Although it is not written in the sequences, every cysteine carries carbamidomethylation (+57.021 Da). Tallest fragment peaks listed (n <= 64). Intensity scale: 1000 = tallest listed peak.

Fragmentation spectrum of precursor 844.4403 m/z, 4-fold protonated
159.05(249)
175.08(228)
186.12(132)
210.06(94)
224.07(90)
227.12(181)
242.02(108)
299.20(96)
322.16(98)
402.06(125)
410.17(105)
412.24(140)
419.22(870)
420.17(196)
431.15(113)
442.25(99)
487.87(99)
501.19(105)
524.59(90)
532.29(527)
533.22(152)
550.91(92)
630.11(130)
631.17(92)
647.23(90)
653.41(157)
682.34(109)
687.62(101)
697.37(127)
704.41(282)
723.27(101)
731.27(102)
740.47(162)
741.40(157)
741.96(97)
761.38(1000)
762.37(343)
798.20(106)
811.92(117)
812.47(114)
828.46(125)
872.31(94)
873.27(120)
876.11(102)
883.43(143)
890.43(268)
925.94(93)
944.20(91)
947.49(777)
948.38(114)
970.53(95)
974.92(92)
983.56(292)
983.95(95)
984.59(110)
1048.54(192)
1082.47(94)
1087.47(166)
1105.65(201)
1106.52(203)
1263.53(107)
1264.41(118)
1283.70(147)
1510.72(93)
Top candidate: IKANLLSPFGKNPELQVDFGTGTGEGGDIPFR
How sure: near certain, 99%
Precursor error: +0.4 ppm | Neutral mass: 3373.732 Da | Residues the ladder does not order: I1-L6, P8-N12, P13-L15, V17-F19, G20-T21
Fragment annotation: 175.08 = y1, 224.07 = b2-H2O, 322.16 = y2, 419.22 = y3, 420.17 = y3 iso1, 532.29 = y4, 533.22 = y4 iso1, 647.23 = y5, 653.41 = b6, 704.41 = y6, 740.47 = b7, 761.38 = y7, 762.37 = y7 iso1, 811.92 = b15^2, 876.11 = b16^2, 890.43 = y8, 947.49 = y9, 948.38 = y9 iso1, 1048.54 = y10, 1087.47 = y11-H2O, 1105.65 = y11, 1263.53 = y13, 1283.70 = b12

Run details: Digestion was done with trypsin. The data were collected using HCD fragmentation. Fragments were measured at unit resolution, so match them within 0.5 m/z.